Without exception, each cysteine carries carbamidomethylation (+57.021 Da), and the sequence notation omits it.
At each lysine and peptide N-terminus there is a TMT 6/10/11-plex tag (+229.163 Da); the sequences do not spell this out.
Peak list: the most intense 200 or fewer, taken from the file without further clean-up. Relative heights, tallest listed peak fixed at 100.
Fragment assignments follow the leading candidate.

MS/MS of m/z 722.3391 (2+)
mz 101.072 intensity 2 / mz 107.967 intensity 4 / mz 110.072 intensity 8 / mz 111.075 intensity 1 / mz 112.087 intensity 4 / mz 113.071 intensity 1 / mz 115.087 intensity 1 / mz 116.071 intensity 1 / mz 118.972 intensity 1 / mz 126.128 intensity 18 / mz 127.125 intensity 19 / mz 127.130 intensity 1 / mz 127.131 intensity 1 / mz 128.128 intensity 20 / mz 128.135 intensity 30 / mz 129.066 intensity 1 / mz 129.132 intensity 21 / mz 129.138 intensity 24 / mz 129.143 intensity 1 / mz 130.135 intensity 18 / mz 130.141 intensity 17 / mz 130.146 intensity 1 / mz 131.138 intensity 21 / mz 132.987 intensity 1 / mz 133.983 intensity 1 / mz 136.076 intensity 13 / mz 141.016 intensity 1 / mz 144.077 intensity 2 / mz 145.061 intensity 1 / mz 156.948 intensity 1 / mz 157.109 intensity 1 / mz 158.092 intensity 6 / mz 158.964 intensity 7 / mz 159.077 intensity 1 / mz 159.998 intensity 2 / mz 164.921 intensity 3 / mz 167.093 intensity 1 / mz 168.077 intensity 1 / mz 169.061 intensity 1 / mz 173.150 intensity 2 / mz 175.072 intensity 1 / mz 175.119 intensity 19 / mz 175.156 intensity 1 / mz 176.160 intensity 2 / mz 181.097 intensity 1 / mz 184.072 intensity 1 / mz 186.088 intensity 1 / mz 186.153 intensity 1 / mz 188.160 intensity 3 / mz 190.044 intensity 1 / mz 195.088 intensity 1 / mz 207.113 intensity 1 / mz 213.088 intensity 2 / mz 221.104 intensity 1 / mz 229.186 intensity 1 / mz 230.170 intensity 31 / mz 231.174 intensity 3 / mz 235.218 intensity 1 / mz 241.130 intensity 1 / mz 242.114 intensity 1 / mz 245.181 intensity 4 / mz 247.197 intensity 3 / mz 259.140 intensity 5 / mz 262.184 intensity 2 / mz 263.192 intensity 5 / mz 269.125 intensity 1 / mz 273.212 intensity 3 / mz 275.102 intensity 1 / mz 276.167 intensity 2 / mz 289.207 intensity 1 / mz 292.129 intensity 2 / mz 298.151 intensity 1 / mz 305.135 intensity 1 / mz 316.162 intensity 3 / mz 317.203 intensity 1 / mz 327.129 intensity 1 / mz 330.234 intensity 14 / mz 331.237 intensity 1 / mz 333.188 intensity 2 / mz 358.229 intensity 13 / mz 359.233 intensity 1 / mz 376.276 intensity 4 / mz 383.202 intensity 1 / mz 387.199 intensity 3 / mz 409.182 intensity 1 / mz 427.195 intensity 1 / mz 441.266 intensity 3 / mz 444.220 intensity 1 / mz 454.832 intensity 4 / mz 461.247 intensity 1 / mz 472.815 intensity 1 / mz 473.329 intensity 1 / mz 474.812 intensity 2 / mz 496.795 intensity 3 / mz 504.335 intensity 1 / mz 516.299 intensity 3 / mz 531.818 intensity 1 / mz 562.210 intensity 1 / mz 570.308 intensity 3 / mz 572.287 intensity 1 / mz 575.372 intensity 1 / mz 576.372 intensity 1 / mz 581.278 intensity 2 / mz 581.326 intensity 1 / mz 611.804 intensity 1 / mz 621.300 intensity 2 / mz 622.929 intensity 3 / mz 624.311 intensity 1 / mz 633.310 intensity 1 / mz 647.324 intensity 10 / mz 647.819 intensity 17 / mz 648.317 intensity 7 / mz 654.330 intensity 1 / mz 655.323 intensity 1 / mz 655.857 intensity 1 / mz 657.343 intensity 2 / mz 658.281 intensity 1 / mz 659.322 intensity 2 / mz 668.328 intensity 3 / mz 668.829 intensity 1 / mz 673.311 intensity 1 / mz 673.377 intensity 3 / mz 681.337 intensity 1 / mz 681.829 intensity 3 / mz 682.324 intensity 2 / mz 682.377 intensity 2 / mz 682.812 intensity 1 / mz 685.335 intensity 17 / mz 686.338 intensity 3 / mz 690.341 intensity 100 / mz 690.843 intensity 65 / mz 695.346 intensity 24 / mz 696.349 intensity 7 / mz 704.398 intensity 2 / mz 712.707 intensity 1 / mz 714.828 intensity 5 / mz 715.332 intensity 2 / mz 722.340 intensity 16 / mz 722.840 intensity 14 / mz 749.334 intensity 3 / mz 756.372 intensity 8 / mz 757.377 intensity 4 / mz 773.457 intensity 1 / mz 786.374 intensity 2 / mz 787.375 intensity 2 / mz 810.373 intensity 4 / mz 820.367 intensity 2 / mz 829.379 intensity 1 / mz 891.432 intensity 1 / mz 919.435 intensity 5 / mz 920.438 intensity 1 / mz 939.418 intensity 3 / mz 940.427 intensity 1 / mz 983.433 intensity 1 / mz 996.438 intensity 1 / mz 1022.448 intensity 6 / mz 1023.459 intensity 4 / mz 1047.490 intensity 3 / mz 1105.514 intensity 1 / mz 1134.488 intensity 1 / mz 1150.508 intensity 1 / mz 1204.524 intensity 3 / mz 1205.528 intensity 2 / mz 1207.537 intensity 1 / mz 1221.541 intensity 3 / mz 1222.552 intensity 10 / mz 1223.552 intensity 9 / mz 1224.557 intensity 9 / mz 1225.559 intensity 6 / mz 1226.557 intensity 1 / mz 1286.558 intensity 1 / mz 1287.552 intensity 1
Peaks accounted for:
| m/z | ion |
|---|---|
| 175.12 | y1+ |
| 276.17 | y2+ |
| 333.19 | y3+ |
| 461.25 | y4+ |
| 624.31 | y5+ |
| 695.35 | y6+ |
| 810.37 | y7+ |
| 939.42 | y8+ |
| 358.23 | b1+ |
| 749.33 | b4+ |
| 820.37 | b5+ |
| 983.43 | b6+ |
| 157.11 | y1-H2O+ |
| 158.09 | y1-NH3+ |
| 259.14 | y2-NH3+ |
| 316.16 | y3-NH3+ |
| 444.22 | y4-NH3+ |
| 1022.45 | y9-CH4SO+ |
| 441.27 | b2-CH4SO+ |
| 570.31 | b3-CH4SO+ |
| 685.34 | b4-CH4SO+ |
| 756.37 | b5-CH4SO+ |
| 919.44 | b6-CH4SO+ |
| 1047.49 | b7-CH4SO+ |
| 1150.51 | b8-H2O+ |
| 330.23 | a1+ |
| 690.34 | p-CH4SO++ |
| 722.34 | p++ |
| 101.07 | imm Q |
| 112.09 | imm R-NH3 |
| 136.08 | imm Y |
| 230.17 | cleaved tag |
| 126.13 | reporter |
| 127.13 | reporter |
| 127.13 | reporter |
| 127.13 | reporter |
| 128.13 | reporter |
| 128.14 | reporter |
| 129.13 | reporter |
| 129.14 | reporter |
| 129.14 | reporter |
| 130.14 | reporter |
| 130.14 | reporter |
| 130.15 | reporter |
| 131.14 | reporter |
| 231.17 | cleaved tag isotope |
| 331.24 | a1+ isotope |
| 359.23 | b1+ isotope |
| 686.34 | b4-CH4SO+ isotope |
| 690.84 | p-CH4SO++ isotope |
| 696.35 | y6+ isotope |
| 722.84 | p++ isotope |
| 757.38 | b5-CH4SO+ isotope |
| 920.44 | b6-CH4SO+ isotope |
| 940.43 | y8+ isotope |
| 1023.46 | y9-CH4SO+ isotope |
Best candidate: QM[Oxidation]EDAYQGTR (firm, 99%)
PTMs: oxidation on M2 | Formula: C56[13C]4H95N16[15N]O22S | Monoisotopic mass: 1442.6663 Da | Precursor error: -1.8 ppm | Backbone bonds with an ion: 9 of 9 | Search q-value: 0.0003 | Protein match: NKAP domain containing 1 (Nkapd1, E9PUQ3) | Protein's organism: Mus musculus | Measured neutral mass: 1442.664 Da

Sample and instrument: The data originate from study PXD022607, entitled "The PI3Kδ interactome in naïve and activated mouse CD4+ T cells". Sample from Mus musculus. Experimental condition: material: CD4+ T cell blasts; extract: streptavidin affinity purification; mixed: p110δ-AviTag vs control pull-down, unstimulated vs TCR-stimulated. Digestion enzyme: trypsin. Which instrument and fragmentation? Q Exactive Plus and HCD.